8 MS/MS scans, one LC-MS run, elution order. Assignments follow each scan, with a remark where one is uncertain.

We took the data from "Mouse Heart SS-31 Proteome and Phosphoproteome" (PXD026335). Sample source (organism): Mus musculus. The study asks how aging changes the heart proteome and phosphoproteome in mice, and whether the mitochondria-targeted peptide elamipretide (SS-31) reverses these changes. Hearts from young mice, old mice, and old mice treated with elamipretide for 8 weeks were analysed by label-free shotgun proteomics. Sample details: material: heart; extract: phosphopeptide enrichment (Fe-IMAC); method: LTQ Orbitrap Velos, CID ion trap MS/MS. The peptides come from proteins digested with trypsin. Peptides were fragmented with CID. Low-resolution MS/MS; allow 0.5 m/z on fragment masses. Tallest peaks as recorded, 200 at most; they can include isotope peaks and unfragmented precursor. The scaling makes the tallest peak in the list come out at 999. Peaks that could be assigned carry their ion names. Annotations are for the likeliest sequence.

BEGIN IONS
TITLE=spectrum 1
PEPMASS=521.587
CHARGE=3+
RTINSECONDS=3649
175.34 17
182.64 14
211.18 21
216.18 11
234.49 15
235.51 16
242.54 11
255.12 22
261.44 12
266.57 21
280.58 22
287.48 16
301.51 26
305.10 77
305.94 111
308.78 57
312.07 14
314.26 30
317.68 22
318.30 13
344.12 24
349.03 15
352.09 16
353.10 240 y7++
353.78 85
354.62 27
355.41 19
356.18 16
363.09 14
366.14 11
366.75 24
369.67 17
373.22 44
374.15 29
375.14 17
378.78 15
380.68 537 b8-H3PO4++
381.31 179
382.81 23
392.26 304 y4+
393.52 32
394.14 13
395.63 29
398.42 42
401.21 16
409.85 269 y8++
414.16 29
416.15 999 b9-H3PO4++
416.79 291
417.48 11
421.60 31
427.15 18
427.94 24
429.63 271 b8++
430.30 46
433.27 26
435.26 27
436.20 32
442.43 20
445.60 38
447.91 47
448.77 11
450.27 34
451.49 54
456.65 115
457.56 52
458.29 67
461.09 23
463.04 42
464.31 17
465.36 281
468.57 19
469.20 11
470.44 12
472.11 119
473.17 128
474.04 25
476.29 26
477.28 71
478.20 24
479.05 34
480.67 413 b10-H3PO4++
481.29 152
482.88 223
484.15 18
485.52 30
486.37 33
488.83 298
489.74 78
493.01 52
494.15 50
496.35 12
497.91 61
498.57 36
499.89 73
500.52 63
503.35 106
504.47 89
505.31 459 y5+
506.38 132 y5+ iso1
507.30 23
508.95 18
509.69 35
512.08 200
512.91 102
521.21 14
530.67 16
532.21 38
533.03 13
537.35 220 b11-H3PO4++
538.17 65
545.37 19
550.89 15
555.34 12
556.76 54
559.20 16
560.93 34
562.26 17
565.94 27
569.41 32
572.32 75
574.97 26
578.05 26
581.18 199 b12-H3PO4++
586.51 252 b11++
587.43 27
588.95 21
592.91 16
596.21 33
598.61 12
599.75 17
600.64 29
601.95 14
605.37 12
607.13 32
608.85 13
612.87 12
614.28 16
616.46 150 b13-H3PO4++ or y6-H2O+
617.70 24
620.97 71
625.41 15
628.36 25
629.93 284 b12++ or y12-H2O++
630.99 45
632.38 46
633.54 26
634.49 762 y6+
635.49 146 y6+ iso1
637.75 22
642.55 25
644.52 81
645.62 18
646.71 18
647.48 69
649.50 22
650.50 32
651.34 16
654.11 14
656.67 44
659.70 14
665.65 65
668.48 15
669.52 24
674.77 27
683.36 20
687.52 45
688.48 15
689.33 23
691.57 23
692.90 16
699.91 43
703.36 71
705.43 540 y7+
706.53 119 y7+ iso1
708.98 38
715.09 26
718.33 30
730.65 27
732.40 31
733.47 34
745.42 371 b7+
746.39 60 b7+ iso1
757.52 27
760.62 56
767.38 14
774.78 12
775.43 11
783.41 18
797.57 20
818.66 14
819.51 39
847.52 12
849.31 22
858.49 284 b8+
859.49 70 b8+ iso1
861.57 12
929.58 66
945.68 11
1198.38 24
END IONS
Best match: KTGS[Phospho]YGALAEISASK (confidence 70%); else KT[Phospho]GSYGALAEISASK (confidence 30%)
From protein: Protein phosphatase 1 regulatory subunit 12A (Ppp1r12a, Q9DBR7)
Precursor neutral mass: 1561.739 Da

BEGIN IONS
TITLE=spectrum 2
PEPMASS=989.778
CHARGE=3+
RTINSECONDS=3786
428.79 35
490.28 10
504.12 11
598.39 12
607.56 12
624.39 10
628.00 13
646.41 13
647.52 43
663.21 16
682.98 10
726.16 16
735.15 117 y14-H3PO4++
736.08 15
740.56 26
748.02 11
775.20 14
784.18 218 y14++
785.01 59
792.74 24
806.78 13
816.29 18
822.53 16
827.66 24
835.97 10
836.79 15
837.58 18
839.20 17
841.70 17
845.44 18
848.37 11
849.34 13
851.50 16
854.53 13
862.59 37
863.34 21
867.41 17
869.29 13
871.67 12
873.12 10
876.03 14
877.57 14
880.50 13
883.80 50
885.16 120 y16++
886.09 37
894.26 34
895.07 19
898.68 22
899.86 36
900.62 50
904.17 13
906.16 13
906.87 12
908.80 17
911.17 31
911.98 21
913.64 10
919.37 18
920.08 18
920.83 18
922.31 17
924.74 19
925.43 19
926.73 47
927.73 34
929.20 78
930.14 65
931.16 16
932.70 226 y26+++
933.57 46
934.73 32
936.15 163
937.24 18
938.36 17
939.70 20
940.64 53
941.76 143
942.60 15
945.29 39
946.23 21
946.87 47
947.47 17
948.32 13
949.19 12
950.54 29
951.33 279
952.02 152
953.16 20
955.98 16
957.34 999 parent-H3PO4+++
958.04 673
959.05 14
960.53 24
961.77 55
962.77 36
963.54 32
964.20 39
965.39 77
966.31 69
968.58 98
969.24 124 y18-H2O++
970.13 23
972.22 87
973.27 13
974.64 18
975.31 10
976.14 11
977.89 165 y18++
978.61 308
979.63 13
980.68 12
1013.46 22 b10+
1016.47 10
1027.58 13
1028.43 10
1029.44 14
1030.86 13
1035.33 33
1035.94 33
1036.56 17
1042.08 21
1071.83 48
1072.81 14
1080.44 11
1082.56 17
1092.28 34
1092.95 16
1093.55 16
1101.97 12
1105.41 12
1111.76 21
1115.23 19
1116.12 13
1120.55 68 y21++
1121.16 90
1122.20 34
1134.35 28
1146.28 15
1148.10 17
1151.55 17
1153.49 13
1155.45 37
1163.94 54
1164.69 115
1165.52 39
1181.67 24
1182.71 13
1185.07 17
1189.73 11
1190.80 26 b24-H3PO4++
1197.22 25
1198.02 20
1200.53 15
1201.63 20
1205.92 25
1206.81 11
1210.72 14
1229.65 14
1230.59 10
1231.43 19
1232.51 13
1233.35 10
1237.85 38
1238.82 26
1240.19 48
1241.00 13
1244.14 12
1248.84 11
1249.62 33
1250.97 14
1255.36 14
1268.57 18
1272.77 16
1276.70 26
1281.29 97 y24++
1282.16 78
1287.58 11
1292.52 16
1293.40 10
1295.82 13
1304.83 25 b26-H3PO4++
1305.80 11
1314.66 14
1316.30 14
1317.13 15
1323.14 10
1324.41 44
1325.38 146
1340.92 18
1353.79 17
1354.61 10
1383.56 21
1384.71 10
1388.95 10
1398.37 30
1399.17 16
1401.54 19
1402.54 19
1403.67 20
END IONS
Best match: ATFSSM[Oxidation]SGLDSVSDSGEGRGS[Phospho]PLREVSR (confidence 90%); else ATFSSM[Oxidation]SGLDSVSDSGEGRGSPLREVS[Phospho]R (confidence 5%)
Modified residues: oxidation on M6 and phosphorylation on S21
Calculated mass: 2966.3077 Da
Explained intensity: 26%
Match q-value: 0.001
From protein: LIM domain only 7 (Lmo7, A0AAQ4VMW3)
Precursor neutral mass: 2966.312 Da

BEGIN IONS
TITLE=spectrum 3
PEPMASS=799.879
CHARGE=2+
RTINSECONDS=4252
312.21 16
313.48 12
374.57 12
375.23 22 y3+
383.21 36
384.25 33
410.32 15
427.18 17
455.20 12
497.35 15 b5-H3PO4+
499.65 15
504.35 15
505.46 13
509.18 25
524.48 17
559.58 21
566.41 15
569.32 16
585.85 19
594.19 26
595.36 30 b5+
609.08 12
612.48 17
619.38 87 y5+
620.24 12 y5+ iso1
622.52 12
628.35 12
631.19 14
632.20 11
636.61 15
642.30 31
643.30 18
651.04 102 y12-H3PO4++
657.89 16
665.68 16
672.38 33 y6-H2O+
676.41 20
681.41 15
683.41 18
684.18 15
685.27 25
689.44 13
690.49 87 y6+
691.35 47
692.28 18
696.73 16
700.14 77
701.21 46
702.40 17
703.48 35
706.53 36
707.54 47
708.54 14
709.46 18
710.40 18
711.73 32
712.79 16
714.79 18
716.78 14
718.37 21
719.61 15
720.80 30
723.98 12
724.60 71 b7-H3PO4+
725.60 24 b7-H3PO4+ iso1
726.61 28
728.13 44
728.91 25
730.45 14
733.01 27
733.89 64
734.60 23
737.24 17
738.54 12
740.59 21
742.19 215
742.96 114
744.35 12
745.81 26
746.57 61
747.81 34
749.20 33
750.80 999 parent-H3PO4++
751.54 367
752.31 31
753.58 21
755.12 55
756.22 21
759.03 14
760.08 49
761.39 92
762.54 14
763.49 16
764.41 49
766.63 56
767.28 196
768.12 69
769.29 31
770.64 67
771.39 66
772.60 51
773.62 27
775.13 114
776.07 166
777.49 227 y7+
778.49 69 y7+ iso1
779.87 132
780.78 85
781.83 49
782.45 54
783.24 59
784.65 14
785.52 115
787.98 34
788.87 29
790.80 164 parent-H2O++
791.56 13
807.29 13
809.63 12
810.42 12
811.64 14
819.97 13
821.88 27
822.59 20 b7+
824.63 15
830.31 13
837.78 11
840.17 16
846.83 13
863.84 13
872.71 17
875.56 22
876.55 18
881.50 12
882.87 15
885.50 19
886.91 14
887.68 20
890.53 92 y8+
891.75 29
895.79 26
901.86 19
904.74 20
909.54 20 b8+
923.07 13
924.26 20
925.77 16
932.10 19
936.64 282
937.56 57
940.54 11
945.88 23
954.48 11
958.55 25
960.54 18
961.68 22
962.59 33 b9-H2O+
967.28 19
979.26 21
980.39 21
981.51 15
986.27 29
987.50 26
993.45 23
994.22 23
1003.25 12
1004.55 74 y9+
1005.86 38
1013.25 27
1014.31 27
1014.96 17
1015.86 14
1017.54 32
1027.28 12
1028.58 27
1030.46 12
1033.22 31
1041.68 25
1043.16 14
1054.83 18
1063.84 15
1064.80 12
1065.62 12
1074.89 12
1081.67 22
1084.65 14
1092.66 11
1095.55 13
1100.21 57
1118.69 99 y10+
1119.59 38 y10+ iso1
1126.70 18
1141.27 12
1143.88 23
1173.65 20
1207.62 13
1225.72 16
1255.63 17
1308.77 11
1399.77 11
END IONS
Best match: TVS[Phospho]LNNLSADEVTR (confidence 95%); else T[Phospho]VSLNNLSADEVTR (confidence 5%)
Modified residues: phosphorylation on S3
Calculated mass: 1597.7349 Da
Explained intensity: 29%
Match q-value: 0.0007
From protein: NADH dehydrogenase [ubiquinone] 1 alpha subcomplex subunit 2 (Ndufa2, Q9CQ75)
Precursor neutral mass: 1597.743 Da

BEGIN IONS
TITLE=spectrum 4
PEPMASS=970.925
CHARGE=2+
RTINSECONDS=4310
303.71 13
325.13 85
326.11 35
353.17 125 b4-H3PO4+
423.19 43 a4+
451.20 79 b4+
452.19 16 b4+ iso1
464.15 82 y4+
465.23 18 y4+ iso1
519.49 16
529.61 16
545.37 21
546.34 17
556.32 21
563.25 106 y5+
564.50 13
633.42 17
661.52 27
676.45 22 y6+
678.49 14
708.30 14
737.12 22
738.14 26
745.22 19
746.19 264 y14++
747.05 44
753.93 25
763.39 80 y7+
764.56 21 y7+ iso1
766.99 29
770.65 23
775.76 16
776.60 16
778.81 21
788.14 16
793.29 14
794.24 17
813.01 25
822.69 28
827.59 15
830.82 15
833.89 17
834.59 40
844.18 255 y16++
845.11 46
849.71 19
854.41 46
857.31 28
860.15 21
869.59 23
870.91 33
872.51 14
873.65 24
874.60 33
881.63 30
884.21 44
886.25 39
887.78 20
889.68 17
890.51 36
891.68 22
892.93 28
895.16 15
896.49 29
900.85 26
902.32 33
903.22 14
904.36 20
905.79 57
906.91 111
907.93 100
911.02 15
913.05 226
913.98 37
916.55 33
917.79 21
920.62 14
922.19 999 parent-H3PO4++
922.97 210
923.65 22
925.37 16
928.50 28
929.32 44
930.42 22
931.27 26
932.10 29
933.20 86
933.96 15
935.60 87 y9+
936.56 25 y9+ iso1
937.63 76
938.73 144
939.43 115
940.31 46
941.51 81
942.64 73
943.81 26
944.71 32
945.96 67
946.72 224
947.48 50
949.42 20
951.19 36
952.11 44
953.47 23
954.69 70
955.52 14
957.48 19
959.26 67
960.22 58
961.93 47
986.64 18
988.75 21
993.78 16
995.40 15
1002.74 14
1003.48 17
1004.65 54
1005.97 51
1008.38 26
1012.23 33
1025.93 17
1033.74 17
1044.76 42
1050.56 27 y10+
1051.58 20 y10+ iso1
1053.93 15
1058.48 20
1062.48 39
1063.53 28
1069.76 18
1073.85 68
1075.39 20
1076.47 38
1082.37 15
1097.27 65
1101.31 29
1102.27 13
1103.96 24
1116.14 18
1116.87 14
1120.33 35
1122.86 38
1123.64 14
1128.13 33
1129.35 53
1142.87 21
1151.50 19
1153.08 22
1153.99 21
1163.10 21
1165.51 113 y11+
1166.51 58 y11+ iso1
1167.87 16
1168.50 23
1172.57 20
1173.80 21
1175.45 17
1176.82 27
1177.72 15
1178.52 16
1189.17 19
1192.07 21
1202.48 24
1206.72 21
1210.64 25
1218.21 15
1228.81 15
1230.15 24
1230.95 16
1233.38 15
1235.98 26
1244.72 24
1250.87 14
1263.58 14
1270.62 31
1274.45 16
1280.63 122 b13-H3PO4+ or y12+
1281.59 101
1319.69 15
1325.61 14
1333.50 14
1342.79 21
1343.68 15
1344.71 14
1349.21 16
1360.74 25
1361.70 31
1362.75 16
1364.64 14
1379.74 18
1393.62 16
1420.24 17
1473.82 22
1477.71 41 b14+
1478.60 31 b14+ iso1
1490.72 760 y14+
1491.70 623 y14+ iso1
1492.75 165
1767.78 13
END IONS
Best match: SS[Phospho]PVPIDDDTASIVSSDR (confidence 70%); else S[Phospho]SPVPIDDDTASIVSSDR (confidence 30%)
From protein: Leucine-rich repeat flightless-interacting protein 2 (Lrrfip2, A0A668KLE1)
Precursor neutral mass: 1939.835 Da

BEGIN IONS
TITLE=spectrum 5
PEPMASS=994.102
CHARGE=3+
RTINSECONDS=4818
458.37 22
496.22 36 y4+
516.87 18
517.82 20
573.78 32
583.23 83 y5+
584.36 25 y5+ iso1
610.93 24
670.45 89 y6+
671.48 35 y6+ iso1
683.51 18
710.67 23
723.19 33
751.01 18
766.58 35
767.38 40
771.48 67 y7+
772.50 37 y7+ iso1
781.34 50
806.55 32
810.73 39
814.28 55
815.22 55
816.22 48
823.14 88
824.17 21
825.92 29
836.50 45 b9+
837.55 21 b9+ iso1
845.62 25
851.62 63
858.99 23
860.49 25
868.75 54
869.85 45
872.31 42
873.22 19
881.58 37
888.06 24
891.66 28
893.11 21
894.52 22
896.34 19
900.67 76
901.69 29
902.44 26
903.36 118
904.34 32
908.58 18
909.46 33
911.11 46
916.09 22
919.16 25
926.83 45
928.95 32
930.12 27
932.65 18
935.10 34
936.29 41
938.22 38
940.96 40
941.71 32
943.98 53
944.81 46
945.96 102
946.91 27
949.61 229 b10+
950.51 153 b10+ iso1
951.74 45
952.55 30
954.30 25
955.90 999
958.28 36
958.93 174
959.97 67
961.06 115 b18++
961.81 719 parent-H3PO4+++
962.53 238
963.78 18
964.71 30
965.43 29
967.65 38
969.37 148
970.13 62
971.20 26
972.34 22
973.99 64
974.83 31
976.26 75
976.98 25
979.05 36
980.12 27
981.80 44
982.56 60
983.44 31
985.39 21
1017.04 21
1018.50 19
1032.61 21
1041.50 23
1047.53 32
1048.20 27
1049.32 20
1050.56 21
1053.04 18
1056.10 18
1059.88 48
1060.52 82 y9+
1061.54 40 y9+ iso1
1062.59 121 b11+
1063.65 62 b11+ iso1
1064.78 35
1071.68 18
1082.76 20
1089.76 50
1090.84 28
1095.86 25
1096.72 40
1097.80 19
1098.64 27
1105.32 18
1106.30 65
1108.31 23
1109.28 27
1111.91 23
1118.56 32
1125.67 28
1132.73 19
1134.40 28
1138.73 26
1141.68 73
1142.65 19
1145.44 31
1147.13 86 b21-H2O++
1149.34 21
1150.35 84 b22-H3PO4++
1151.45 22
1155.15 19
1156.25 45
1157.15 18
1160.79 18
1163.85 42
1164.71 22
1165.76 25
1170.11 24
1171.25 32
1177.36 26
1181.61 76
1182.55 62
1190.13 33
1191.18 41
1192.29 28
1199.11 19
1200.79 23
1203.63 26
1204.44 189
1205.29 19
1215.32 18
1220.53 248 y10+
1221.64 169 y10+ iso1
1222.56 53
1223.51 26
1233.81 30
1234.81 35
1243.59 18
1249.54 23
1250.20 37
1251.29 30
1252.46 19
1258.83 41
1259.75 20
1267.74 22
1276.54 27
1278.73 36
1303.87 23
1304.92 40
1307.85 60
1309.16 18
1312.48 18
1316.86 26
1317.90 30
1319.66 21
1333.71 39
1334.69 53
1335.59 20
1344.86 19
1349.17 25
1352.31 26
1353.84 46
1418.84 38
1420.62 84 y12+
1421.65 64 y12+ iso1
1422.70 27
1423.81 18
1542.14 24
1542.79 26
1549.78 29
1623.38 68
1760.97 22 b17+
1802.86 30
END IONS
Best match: ATNHGVGQAILTS[Phospho]TESLC[Carbamidomethyl]C[Carbamidomethyl]ETSSFSDK (confidence 35%); else ATNHGVGQAILTSTES[Phospho]LC[Carbamidomethyl]C[Carbamidomethyl]ETSSFSDK (confidence 35%); else ATNHGVGQAILTST[Phospho]ESLC[Carbamidomethyl]C[Carbamidomethyl]ETSSFSDK (confidence 10%)
From protein: Perilipin-4 (Plin4, O88492)
Precursor neutral mass: 2979.284 Da

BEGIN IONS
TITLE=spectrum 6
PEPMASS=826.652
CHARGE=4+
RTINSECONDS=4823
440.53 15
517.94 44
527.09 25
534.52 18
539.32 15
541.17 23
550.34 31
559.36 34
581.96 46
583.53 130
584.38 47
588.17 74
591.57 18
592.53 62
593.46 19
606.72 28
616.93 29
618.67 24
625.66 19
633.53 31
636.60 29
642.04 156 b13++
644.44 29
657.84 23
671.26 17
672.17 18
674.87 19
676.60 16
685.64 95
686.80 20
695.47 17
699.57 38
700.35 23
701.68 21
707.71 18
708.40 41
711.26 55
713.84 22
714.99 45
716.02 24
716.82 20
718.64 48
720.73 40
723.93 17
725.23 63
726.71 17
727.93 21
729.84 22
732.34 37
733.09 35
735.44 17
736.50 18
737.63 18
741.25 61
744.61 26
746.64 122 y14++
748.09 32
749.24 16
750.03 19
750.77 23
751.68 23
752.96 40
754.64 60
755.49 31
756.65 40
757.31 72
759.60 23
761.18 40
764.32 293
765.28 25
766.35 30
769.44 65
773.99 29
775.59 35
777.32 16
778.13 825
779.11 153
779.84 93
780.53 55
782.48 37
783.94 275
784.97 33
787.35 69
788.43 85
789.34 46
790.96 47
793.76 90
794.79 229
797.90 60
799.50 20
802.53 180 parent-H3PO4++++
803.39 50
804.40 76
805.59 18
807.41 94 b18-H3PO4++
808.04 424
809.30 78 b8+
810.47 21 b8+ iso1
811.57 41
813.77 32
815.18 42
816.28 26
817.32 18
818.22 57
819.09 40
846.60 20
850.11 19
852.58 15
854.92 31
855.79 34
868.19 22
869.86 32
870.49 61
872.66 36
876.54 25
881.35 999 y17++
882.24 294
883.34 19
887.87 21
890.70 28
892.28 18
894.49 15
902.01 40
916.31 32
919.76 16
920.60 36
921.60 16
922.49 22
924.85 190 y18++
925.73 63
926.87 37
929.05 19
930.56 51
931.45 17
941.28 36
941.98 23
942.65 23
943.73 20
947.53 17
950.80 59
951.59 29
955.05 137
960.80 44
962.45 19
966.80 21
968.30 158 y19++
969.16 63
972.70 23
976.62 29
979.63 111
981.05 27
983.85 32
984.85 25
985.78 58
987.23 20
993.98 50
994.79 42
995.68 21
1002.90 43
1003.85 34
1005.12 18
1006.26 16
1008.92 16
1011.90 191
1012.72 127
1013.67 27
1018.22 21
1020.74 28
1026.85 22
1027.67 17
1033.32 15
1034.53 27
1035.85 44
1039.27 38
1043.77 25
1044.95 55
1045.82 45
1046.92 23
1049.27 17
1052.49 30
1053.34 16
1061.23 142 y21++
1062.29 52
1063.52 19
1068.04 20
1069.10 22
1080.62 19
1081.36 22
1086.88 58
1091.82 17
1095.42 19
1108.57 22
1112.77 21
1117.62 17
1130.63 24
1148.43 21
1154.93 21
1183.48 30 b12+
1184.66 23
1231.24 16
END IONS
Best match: TAS[Phospho]PLSTAAATMVSSSPATPSNIPHKPSQSTAK (confidence 65%); else T[Phospho]ASPLSTAAATMVSSSPATPSNIPHKPSQSTAK (confidence 15%); else TASPLS[Phospho]TAAATMVSSSPATPSNIPHKPSQSTAK (confidence 10%)
From protein: CAP-Gly domain-containing linker protein 1 (Clip1, Q922J3)
Precursor neutral mass: 3302.579 Da

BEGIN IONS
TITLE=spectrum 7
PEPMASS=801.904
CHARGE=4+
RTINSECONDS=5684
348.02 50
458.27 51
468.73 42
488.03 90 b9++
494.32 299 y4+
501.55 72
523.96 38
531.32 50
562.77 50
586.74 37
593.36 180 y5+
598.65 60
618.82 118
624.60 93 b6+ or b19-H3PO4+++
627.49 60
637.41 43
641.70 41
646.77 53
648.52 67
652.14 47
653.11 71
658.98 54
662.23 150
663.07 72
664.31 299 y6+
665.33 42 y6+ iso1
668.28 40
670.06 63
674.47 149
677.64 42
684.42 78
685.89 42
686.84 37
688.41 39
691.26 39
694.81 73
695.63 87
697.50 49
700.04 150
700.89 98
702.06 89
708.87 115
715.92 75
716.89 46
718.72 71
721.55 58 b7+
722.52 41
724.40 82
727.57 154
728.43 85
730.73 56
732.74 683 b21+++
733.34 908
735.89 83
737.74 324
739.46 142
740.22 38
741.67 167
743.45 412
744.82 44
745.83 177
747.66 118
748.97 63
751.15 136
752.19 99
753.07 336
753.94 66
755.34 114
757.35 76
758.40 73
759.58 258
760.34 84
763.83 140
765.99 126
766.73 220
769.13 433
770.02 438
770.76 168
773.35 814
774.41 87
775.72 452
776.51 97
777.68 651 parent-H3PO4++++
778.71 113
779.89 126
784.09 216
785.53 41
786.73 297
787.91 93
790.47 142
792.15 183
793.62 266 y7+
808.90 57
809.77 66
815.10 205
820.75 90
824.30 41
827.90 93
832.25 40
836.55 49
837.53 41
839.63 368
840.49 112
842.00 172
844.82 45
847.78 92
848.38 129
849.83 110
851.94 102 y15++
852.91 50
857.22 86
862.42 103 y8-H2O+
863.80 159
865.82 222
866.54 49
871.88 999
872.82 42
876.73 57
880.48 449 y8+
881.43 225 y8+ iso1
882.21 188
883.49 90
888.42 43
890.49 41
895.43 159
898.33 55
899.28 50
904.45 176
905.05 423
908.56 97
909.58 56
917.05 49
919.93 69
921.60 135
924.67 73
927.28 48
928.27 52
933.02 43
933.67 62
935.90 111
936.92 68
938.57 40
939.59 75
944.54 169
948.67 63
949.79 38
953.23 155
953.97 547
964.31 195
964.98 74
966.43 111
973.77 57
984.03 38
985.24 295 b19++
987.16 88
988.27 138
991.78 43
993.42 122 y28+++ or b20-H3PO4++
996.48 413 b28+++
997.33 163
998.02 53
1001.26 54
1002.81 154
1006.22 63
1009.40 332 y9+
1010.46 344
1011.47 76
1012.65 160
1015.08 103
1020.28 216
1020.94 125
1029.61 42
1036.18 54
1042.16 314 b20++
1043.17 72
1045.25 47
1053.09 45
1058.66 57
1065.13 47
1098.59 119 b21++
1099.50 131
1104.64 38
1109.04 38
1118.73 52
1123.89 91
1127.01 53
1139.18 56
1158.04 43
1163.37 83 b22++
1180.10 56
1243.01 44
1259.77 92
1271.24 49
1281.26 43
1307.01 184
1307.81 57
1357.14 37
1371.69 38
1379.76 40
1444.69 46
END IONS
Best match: ARVPTVPPRPGSSLSGS[Phospho]IENLESEAVFEAK (confidence 65%); else ARVPTVPPRPGSSLS[Phospho]GSIENLESEAVFEAK (confidence 20%); else ARVPTVPPRPGSS[Phospho]LSGSIENLESEAVFEAK (confidence 5%); else ARVPTVPPRPGS[Phospho]SLSGSIENLESEAVFEAK (confidence 5%)
From protein: Striated muscle-specific serine/threonine-protein kinase (Speg, Q62407)
Precursor neutral mass: 3203.587 Da

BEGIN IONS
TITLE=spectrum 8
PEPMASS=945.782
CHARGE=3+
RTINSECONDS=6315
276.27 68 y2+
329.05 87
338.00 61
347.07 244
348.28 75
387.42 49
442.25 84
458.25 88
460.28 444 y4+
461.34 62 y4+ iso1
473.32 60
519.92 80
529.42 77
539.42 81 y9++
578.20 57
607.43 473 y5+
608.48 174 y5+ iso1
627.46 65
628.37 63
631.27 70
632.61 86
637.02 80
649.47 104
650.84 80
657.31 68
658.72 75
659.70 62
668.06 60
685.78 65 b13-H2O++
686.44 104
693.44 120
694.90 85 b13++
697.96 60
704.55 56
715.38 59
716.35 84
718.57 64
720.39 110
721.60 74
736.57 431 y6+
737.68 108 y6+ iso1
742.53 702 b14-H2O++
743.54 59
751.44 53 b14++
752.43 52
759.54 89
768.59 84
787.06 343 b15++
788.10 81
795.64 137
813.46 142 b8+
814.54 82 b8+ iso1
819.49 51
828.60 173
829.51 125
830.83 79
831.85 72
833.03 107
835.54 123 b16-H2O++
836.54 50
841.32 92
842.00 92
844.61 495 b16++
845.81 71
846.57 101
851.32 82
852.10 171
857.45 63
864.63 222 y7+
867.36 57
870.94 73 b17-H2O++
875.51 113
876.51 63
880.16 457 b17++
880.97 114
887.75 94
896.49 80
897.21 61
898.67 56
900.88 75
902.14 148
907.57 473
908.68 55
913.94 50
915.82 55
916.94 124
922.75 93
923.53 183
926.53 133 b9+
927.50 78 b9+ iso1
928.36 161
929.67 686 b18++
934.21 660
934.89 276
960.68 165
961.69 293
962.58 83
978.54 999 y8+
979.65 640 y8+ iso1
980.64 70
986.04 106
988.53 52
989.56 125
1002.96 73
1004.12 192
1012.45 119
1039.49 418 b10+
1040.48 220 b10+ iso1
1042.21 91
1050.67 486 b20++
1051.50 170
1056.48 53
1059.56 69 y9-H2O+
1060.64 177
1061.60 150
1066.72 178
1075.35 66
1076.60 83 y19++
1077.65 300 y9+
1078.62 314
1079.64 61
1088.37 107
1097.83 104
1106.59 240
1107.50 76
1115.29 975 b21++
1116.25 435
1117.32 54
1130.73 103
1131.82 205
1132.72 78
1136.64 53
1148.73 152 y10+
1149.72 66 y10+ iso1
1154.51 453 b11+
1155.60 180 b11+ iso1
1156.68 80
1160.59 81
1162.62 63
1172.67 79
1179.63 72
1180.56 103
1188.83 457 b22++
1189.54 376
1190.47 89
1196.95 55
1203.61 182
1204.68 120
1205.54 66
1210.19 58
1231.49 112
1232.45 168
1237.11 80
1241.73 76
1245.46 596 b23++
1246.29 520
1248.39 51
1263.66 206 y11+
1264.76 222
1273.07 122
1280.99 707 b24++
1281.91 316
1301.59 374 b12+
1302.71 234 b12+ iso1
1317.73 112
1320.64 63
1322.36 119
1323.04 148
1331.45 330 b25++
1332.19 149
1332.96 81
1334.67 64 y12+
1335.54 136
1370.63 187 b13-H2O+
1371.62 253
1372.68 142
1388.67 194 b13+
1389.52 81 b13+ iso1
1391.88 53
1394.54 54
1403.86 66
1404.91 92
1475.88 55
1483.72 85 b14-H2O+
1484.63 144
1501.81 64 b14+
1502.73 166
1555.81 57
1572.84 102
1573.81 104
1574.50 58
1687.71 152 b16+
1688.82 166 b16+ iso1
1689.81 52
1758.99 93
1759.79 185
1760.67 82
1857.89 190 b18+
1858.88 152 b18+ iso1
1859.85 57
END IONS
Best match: APSY[Phospho]GAGELLDFSLADAVNQEFLATR (confidence 70%); else APS[Phospho]YGAGELLDFSLADAVNQEFLATR (confidence 30%)
From protein: Desmin (Des, P31001)
Precursor neutral mass: 2834.324 Da